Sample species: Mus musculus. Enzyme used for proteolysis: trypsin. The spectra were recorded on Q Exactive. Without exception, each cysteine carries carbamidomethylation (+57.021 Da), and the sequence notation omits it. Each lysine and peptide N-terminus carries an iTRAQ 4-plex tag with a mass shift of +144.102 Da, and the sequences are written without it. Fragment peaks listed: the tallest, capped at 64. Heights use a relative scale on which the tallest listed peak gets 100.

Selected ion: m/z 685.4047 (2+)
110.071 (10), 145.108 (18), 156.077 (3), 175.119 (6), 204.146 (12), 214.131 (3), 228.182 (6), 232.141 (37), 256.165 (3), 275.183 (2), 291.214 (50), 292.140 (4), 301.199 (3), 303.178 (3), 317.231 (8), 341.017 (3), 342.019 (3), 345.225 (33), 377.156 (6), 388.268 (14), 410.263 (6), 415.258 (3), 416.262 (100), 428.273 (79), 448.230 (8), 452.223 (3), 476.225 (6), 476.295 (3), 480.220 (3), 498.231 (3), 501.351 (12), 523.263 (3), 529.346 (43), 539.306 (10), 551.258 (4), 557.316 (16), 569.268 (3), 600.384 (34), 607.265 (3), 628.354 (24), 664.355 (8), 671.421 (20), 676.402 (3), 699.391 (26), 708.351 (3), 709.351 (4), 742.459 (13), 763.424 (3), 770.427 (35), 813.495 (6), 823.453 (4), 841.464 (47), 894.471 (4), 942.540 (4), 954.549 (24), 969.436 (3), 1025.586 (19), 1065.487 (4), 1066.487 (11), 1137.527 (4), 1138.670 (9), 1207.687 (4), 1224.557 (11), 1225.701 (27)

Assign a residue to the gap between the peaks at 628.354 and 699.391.
The residue matching the gap of 71.037 is alanine (A), residue mass 71.037.

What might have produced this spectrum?
SLALAAAAEHK (confidence 99%)

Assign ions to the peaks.
imm. H (110.071) | whole tag (145.108) | a1 (204.146) | b1 (232.141) | ALA internal (256.165) | y1 (291.214) | a2 (317.231) | b2 (345.225) | a3 (388.268) | y2-H2O (410.263) | b3 (416.262) | y2 (428.273) | a4 (501.351) | b4 (529.346) | y3-H2O (539.306) | y3 (557.316) | b5 (600.384) | y4 (628.354) | b6 (671.421) | p-H2O 2+ (676.402) | y5 (699.391) | b7 (742.459) | y6 (770.427) | b8 (813.495) | y7-H2O (823.453) | y7 (841.464) | b9 (942.540) | y8 (954.549) | y9 (1025.586) | y10 (1138.670)

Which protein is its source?
Sperm equatorial segment protein 1 (Spesp1, Q9D5A0), residues 297 to 307.

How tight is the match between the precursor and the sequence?
From the calculated m/z, 685.4057, an error of -1.5 ppm follows.